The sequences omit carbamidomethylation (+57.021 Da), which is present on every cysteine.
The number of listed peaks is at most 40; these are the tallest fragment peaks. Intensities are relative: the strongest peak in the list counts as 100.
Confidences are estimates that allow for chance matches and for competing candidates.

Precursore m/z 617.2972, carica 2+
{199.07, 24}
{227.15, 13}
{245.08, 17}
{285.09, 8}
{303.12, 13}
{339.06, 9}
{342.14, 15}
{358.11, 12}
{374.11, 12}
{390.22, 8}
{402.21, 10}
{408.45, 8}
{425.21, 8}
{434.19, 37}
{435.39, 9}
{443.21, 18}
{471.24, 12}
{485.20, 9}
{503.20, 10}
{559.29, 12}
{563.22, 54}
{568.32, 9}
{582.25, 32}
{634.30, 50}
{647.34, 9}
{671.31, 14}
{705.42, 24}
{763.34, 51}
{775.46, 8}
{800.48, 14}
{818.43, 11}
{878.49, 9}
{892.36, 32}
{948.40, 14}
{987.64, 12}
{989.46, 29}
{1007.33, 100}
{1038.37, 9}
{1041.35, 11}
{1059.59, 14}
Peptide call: LLDEEAEMQR
Posterior probability: 0.99
Other contenders: nothing close
Chemical formula: C50H84N14O20S
Calculated mass: 1232.5707 Da
Precursor error: +7.4 ppm
Backbone bonds with an ion: 8 of 9
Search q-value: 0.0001
Neutral mass: 1232.580 Da
Order not fixed by the main ion series: none
Fragment ions:
y2 303.12
y3 434.19
y4 563.22
y5 634.30
y6 763.34
y7 892.36
y8 1007.33
b2 227.15
b3 342.14
b4 471.24
b6 671.31
b7 800.48
b9 1059.59
y2-H2O 285.09
b5-H2O 582.25
b9-H2O 1041.35
a2 199.07
a4 443.21
y3 iso1 435.39

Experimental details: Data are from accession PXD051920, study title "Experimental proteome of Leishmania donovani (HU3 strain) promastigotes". Sample from Leishmania donovani. Sample conditions: strain: HU3; material: promastigote cells; time: mid-logarithmic growth phase; medium: RPMI with 10% fetal bovine serum and hemin. Protease: trypsin. The instrument used was LTQ Orbitrap Velos. Fragment m/z values are accurate only to about 0.5.